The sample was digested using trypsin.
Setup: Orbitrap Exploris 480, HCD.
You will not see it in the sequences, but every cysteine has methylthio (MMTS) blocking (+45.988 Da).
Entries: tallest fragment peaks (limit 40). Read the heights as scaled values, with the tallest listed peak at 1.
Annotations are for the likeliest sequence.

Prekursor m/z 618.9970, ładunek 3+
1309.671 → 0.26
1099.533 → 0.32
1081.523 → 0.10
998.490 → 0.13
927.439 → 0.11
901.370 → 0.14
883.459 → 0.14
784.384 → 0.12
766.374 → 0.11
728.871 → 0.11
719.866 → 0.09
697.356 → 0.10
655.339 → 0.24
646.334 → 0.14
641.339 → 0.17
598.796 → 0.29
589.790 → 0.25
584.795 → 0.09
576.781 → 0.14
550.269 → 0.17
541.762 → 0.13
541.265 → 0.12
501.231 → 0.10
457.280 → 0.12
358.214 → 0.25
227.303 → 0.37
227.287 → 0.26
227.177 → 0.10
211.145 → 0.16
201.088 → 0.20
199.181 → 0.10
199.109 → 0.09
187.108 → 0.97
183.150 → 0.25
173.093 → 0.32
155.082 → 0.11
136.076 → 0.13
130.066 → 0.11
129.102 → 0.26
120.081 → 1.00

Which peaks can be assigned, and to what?
ion	m/z
y2 +AP	187.11
b2 +AE	201.09
b5 +DGK	501.23
b7 +PV	697.36
b8 +S	784.38
b9 +V	883.46
b10 +D	998.49
b11 +T	1099.53
b11++	550.27
b12++ +P	598.80
b13 +L	1309.67
b13++	655.34
b14++ +F	728.87
b8-H2O	766.37
b11-H2O	1081.52
b11-H2O++	541.27
b11-NH3++	541.76
b12-H2O++	589.79
b13-H2O++	646.33
b14-H2O++	719.87
a2	173.09
PL-CO internal	183.15
TP internal	199.11
PL internal	211.15
PLF internal	358.21
PLFV internal	457.28
immonium F	120.08

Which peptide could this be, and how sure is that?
{"AEDGKPVSVDTPLFVIAP": "firm"}

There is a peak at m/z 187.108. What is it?
m/z 187.108 is due to y2, that is, the last 2 residues (AP), charge 1+.